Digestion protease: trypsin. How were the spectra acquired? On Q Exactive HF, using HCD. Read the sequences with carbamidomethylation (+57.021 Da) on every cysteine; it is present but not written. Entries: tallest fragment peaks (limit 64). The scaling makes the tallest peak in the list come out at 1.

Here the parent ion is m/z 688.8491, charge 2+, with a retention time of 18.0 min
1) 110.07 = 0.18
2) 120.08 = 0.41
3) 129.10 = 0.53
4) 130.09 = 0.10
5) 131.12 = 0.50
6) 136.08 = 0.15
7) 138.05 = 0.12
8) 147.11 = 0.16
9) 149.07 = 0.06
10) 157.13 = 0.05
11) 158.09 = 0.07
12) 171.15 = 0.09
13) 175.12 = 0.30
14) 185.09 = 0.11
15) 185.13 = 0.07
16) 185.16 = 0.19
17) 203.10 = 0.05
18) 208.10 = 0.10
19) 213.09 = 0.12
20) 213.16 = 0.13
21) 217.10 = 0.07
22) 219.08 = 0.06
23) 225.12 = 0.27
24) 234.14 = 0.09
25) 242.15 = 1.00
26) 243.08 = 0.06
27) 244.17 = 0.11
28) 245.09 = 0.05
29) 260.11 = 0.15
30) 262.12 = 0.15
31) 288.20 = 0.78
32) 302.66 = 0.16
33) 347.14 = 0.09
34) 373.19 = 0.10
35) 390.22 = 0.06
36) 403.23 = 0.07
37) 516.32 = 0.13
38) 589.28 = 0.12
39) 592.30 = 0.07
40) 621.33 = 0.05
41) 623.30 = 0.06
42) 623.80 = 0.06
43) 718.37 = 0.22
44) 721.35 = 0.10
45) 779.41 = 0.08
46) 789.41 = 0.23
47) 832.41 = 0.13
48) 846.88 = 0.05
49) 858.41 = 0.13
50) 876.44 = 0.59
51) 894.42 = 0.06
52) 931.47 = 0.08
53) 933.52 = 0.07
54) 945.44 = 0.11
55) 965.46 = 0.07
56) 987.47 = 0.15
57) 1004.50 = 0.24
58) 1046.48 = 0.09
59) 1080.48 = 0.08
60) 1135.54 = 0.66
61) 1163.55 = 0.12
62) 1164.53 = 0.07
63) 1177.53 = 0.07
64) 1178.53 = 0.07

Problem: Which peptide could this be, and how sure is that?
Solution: LQMQSASDLDLR
Estimated probability: 99%

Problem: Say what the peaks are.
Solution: y1-NH3+ 158.09; y1+ 175.12; b2-NH3+ 225.12; b2+ 242.15; internal QM 260.11; y2+ 288.20; internal MQS 347.14; b3+ 373.19; y3+ 403.23; y4+ 516.32; y11-H2O++ 623.30; y11-H2O++ isotope 623.80; y6+ 718.37; y7+ 789.41; y8+ 876.44; y9-NH3+ 987.47; y9+ 1004.50; y10+ 1135.54